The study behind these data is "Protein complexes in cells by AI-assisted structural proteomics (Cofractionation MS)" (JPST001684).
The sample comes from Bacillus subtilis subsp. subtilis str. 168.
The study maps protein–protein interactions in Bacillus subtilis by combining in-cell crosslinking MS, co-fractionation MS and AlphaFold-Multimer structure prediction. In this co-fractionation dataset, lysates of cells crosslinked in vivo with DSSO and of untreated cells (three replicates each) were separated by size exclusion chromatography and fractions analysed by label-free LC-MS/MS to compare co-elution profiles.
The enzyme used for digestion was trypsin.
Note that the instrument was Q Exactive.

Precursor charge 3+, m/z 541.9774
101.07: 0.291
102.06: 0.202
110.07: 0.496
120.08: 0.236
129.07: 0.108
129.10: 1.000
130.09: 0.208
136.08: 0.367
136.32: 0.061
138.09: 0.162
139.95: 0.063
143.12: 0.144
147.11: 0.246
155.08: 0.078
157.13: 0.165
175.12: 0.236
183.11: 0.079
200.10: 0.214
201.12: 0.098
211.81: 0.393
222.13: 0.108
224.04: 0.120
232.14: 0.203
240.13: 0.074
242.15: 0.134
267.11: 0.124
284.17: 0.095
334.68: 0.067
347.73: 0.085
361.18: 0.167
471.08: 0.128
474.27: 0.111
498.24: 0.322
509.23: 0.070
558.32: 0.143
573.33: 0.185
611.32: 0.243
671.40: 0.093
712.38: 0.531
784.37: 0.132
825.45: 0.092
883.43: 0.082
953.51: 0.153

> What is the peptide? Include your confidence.
KQTSIIQLTIHEGR
Confidence: very strong

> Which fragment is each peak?
- y1, 175.12
- y2, 232.14
- y3, 361.18
- y4, 498.24
- y5, 611.32
- y6, 712.38
- y7, 825.45
- y8, 953.51
- b5, 558.32
- b6, 671.40
- b2-NH3, 240.13
- imm Q, 101.07
- imm E, 102.06
- imm H, 110.07

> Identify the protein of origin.
Ribosomal large subunit pseudouridine synthase B (rluB, P35159), residues 173 to 186.

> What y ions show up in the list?
y1, y2, y3, y4, y5, y6, y7 and y8.

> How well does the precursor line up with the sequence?
The calculated m/z comes out at 541.9774, for an error of 0.0 ppm.